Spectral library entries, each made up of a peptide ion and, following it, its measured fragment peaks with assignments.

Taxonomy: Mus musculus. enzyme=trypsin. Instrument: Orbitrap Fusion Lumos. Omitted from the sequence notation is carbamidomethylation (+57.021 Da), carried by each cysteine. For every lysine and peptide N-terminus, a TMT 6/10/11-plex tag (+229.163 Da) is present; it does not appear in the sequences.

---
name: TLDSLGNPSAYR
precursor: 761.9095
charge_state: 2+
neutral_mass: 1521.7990
Mz: [136.076, 157.098, 158.093, 167.082, 173.150, 175.119, 175.157, 176.160, 185.092, 186.153, 188.160, 206.093, 207.113, 230.171, 238.119, 248.181, 256.130, 287.192, 303.224, 321.157, 331.219, 338.183, 359.214, 376.277, 391.199, 409.220, 416.308, 419.193, 444.303, 473.330, 504.336, 533.273, 559.330, 571.366, 576.279, 593.306, 618.368, 628.352, 646.362, 690.322, 707.348, 730.376, 731.451, 749.405, 752.902, 759.447, 764.370, 816.468, 877.453, 885.489, 902.516, 913.487, 930.510, 946.475, 964.486, 1079.512, 1114.593, 1192.596, 1293.645, 1347.662, 1350.667, 1364.682, 1365.682, 1368.692]
I: [30, 5, 16, 11, 8, 55, 6, 13, 7, 8, 12, 7, 6, 100, 12, 17, 12, 12, 20, 19, 36, 7, 5, 10, 7, 8, 5, 6, 12, 5, 5, 5, 64, 5, 28, 28, 4, 6, 34, 11, 5, 7, 10, 6, 6, 17, 16, 38, 9, 8, 12, 7, 46, 6, 76, 16, 6, 17, 13, 10, 6, 17, 43, 27]
annotation: ["immonium Y", "internal-PS-CO", "y1-NH3", "internal-PS-H2O", null, "y1", null, null, "internal-PS", null, null, null, null, "tag ion", "internal-PSA-H2O", null, "internal-PSA", null, "a1", "y2-NH3", "b1", "y2", null, null, null, "y3", "a2", "internal-PSAY", "b2", null, null, null, "b3", null, "y5-NH3", "y5", "a4", "b4-H2O", "b4", "y6-NH3", "y6", null, "a5", null, "precursor-H2O(2+)", "b5", "y7", "b6", "y8", null, "a7", "b7-NH3", "b7", "y9-H2O", "y9", "y10", "b9", "y11", null, null, null, null, null, null]
Conf.: very high

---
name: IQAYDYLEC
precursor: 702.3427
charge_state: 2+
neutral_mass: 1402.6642
Mz: [133.043, 136.076, 156.113, 158.093, 159.092, 162.022, 173.150, 175.119, 179.049, 181.061, 188.160, 199.072, 201.088, 215.140, 230.171, 243.135, 244.075, 251.103, 255.098, 271.177, 279.099, 288.204, 290.081, 308.091, 315.260, 326.136, 331.219, 343.255, 359.214, 359.241, 376.277, 443.318, 471.314, 472.296, 505.320, 514.356, 542.352, 592.352, 601.338, 601.370, 602.341, 672.378, 677.421, 705.416, 734.421, 748.458, 774.430, 801.423, 802.424, 819.440, 820.442, 849.446, 914.506, 915.508, 930.492, 931.497, 955.510, 977.505, 983.505, 1044.568, 1090.593, 1244.658, 1245.661, 1248.670]
I: [14, 42, 2, 5, 4, 18, 3, 24, 54, 9, 3, 4, 2, 3, 34, 5, 4, 3, 9, 5, 4, 4, 26, 2, 10, 4, 6, 17, 10, 4, 5, 3, 30, 3, 3, 5, 26, 5, 3, 3, 3, 5, 4, 9, 3, 4, 3, 5, 12, 3, 100, 3, 3, 4, 2, 3, 12, 3, 17, 7, 2, 5, 10, 9]
annotation: ["immonium C(cam)", "immonium Y", null, null, null, null, null, null, "y1", null, null, null, null, "internal-LE-CO", "tag ion", "internal-LE", null, "internal-YD-CO", null, null, "internal-YD", null, "y2-H2O", "y2", "a1", null, null, "b1", null, null, null, "a2", "b2", null, null, "a3", "b3", null, null, null, null, null, "a4", "b4", null, null, null, null, "b5-H2O", null, "b5", null, null, null, null, null, "a6", null, "b6", null, null, null, null, null]
Conf.: very high